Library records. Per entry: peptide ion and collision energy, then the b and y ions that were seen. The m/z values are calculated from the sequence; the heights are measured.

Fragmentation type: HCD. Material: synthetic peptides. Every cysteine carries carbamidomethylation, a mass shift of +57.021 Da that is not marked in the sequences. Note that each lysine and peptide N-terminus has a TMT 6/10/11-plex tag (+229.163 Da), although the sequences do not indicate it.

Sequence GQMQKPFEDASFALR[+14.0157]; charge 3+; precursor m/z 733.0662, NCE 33
- 189.135(59) <y1>
- 287.192(8) <b1>
- 302.219(3) <y2>
- 373.256(3) <y3>
- 415.250(9) <b2>
- 516.307(100) <b5²⁺>
- 520.324(3) <y4>
- 546.291(8) <b3>
- 583.796(3) <y10²⁺>
- 607.356(5) <y5>
- 638.368(11) <b7²⁺>
- 674.349(13) <b4>
- 678.393(46) <y6>
- 702.889(23) <b8²⁺>
- 760.403(81) <b9²⁺>
- 762.425(12) <y11²⁺>
- 793.420(14) <y7>
- 795.921(9) <b10²⁺>
- 826.454(8) <y12²⁺>
- 839.437(23) <b11²⁺>
- 891.974(9) <y13²⁺>
- 912.971(16) <b12²⁺>
- 922.463(6) <y8>
- 948.490(38) <b13²⁺>
- 956.003(5) <y14²⁺>
- 1005.032(20) <b14²⁺>
- 1069.531(4) <y9>
- 1166.584(29) <y10>

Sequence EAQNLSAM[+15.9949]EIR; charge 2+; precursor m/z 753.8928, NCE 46
- 175.119(100) <y1>
- 288.203(75) <y2>
- 359.213(66) <b1>
- 417.246(12) <y3>
- 430.250(40) <b2>
- 558.308(58) <b3>
- 672.351(86) <b4>
- 785.435(22) <b5>
- 872.468(20) <b6>
- 943.505(10) <b7>

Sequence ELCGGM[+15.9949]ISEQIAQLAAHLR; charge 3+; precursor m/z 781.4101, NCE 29
- 175.119(9) <y1>
- 288.203(9) <y2>
- 340.714(2) <y6²⁺>
- 359.213(3) <b1>
- 404.743(2) <y7²⁺>
- 425.262(14) <y3>
- 440.262(8) <y8²⁺>
- 472.297(5) <b2>
- 496.299(25) <y4>
- 496.804(5) <y9²⁺>
- 560.833(4) <y10²⁺>
- 567.336(41) <y5>
- 625.354(3) <y11²⁺>
- 632.328(9) <b3>
- 668.870(5) <y12²⁺>
- 680.420(33) <y6>
- 689.349(5) <b4>
- 725.412(2) <y13²⁺>
- 746.370(34) <b5>
- 808.479(42) <y7>
- 879.516(100) <y8>
- 893.406(58) <b6>
- 992.600(37) <y9>
- 1006.490(46) <b7>
- 1028.014(2) <b17²⁺>
- 1084.556(2) <b18²⁺>
- 1093.522(15) <b8>
- 1120.659(23) <y10>
- 1222.565(18) <b9>
- 1249.701(13) <y11>
- 1336.733(15) <y12>
- 1350.623(16) <b10>
- 1449.817(2) <y13>
- 1463.707(4) <b11>
- 1534.744(3) <b12>

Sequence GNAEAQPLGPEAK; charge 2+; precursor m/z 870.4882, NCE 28
- 287.192(5) <b1>
- 376.276(29) <y1>
- 401.235(10) <b2>
- 447.313(33) <y2>
- 470.787(3) <y7²⁺>
- 472.272(12) <b3>
- 576.355(1) <y3>
- 601.314(37) <b4>
- 672.351(32) <b5>
- 673.408(27) <y4>
- 730.430(42) <y5>
- 800.410(100) <b6>
- 843.514(6) <y6>
- 897.463(3) <b7>
- 940.567(75) <y7>
- 1010.547(14) <b8>
- 1067.568(9) <b9>
- 1068.625(7) <y8>
- 1139.662(8) <y9>
- 1268.705(2) <y10>
- 1293.664(3) <b11>
- 1364.701(2) <b12>

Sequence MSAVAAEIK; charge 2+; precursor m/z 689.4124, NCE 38
- 361.211(61) <b1>
- 376.276(100) <y1>
- 448.243(50) <b2>
- 489.360(72) <y2>
- 519.280(90) <b3>
- 618.348(61) <b4>
- 760.477(72) <y5>
- 859.545(22) <y6>
- 889.465(66) <b7>
- 930.582(13) <y7>
- 1002.549(19) <b8>
- 1017.614(25) <y8>

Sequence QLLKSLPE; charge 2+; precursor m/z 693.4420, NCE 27
- 245.113(10) <y2>
- 358.229(4) <b1>
- 471.331(7) <b4²⁺>
- 514.847(9) <b5²⁺>
- 571.389(100) <b6²⁺>
- 584.397(2) <b3>
- 619.915(3) <b7²⁺>
- 802.487(2) <y5>
- 915.571(2) <y6>
- 1028.655(3) <y7>
- 1141.771(4) <b6>

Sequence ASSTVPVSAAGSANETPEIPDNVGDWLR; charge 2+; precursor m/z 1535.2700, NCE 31
- 175.119(6) <y1>
- 301.207(6) <b1>
- 388.239(6) <b2>
- 474.282(33) <y3>
- 475.271(6) <b3>
- 576.319(36) <b4>
- 646.331(12) <y5>
- 675.387(100) <b5>
- 745.399(18) <y6>
- 859.442(48) <y7>
- 871.509(18) <b7>
- 958.541(15) <b8>
- 985.466(3) <y18²⁺>
- 1029.578(12) <b9>
- 1071.522(70) <y9>
- 1100.615(18) <b10>
- 1157.636(6) <b11>
- 1184.606(12) <y10>
- 1198.080(6) <y23²⁺>
- 1244.668(9) <b12>
- 1315.706(6) <b13>
- 1410.701(42) <y12>
- 1429.748(3) <b14>
- 1511.749(15) <y13>
- 1558.791(12) <b15>
- 1640.792(3) <y14>
- 1659.839(18) <b16>
- 1754.834(6) <y15>
- 1885.934(6) <b18>
- 1969.925(3) <y18>
- 1999.018(6) <b19>

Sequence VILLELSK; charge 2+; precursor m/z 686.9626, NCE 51
- 329.239(100) <b1>
- 376.276(14) <y1>
- 442.323(61) <b2>
- 463.308(16) <y2>
- 555.407(34) <b3>
- 576.392(8) <y3>
- 668.491(9) <b4>
- 705.434(5) <y4>
- 797.533(6) <b5>
- 818.518(3) <y5>
- 931.603(1) <y6>

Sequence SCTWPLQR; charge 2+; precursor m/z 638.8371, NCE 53
- 175.119(100) <y1>
- 303.178(15) <y2>
- 317.202(67) <b1>
- 416.262(4) <y3>
- 477.233(81) <b2>
- 513.314(18) <y4>
- 578.281(57) <b3>
- 699.394(2) <y5>
- 764.360(5) <b4>

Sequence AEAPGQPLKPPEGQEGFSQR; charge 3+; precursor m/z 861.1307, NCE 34
- 175.119(9) <y1>
- 301.207(9) <b1>
- 430.250(26) <b2>
- 501.287(31) <b3>
- 567.762(3) <y10²⁺>
- 594.299(11) <y5>
- 616.289(17) <y11²⁺>
- 655.361(6) <b5>
- 675.911(100) <b9²⁺>
- 783.420(31) <b6>
- 794.918(11) <y12²⁺>
- 837.485(6) <b12²⁺>
- 899.986(20) <y14²⁺>
- 908.422(11) <y8>
- 993.557(6) <b8>
- 994.546(9) <b15²⁺>
- 1037.465(3) <y9>
- 1041.052(11) <y17²⁺>
- 1076.571(6) <y18²⁺>
- 1134.517(11) <y10>
- 1231.570(83) <y11>
- 1350.815(6) <b9>
- 1588.828(3) <y12>

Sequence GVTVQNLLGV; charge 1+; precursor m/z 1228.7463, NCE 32
- 287.192(9) <b1>
- 386.260(28) <b2>
- 487.308(54) <b3>
- 586.376(59) <b4>
- 643.377(1) <y6>
- 714.435(61) <b5>
- 828.478(100) <b6>
- 941.562(90) <b7>
- 1054.646(51) <b8>
- 1111.667(18) <b9>

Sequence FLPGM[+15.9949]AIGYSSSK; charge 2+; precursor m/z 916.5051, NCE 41
- 376.276(15) <y1>
- 377.239(100) <b1>
- 463.308(14) <y2>
- 490.323(40) <b2>
- 550.340(13) <y3>
- 587.375(1) <b3>
- 637.372(16) <y4>
- 644.397(7) <b4>
- 791.432(1) <b5>
- 800.435(7) <y5>
- 857.457(22) <y6>
- 970.541(7) <y7>
- 1041.578(5) <y8>

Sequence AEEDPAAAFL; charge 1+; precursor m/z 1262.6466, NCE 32
- 301.207(7) <b1>
- 430.250(12) <b2>
- 559.292(13) <b3>
- 589.334(3) <y6>
- 674.319(100) <b4>
- 771.372(5) <b5>
- 842.409(14) <b6>
- 913.446(19) <b7>
- 984.484(15) <b8>
- 1131.552(5) <b9>